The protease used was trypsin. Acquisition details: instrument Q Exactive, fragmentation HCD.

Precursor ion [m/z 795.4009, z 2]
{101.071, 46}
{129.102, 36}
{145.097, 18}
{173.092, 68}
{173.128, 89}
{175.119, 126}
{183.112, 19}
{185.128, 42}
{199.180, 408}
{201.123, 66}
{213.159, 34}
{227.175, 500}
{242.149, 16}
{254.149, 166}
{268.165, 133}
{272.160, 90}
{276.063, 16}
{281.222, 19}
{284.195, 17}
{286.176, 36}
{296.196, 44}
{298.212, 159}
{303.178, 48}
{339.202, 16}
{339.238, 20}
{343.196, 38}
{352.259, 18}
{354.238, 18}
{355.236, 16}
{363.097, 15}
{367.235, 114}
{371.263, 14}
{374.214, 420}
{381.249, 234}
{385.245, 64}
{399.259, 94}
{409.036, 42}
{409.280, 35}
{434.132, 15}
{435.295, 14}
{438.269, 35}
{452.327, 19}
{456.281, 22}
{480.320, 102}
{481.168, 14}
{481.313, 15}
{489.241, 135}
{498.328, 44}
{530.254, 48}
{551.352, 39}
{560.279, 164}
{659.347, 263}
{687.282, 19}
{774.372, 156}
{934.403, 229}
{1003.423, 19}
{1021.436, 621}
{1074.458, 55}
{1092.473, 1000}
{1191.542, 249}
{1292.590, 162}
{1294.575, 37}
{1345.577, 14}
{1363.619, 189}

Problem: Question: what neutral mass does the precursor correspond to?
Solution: In daltons, 1588.787, from (m/z − 1.00728) × 2.

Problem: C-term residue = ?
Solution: R = arginine.

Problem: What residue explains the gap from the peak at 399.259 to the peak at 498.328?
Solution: Here the gap is 99.069, a match for valine (V) with its residue mass of 99.068.

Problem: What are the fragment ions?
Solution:
- y1, 175.119
- y2, 303.178
- y3, 374.214
- y4, 489.241
- y6, 659.347
- y7, 774.372
- y8, 934.403
- y9, 1021.436
- y10, 1092.473
- y11, 1191.542
- y12, 1292.590
- y13, 1363.619
- b2, 227.175
- b3, 298.212
- b4, 399.259
- b5, 498.328
- y9-H2O, 1003.423
- y10-H2O, 1074.458
- b4-H2O, 381.249
- b5-H2O, 480.320
- b6-H2O, 551.352
- a2, 199.180
- a4, 371.263
- int AT-CO, 145.097
- int AT, 173.092
- int TV-CO, 173.128
- int TV-H2O, 183.112
- int LA, 185.128
- int TV, 201.123
- int ATV-H2O, 254.149
- int LAT-H2O, 268.165
- int ATV, 272.160
- int C(cam)D, 276.063
- int LAT, 286.176
- int ATVA, 343.196
- int SC(cam)D, 363.097
- int LATV, 385.245
- int ASC(cam)D, 434.132
- imm Q, 101.071

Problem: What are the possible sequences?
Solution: LLATVASC(cam)DAVDAQR
Estimated confidence: 0.98

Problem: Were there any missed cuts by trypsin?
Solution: No missed cleavages.

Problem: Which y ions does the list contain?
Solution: y1, y2, y3, y4, y6, y7, y8, y9, y10, y11, y12 and y13.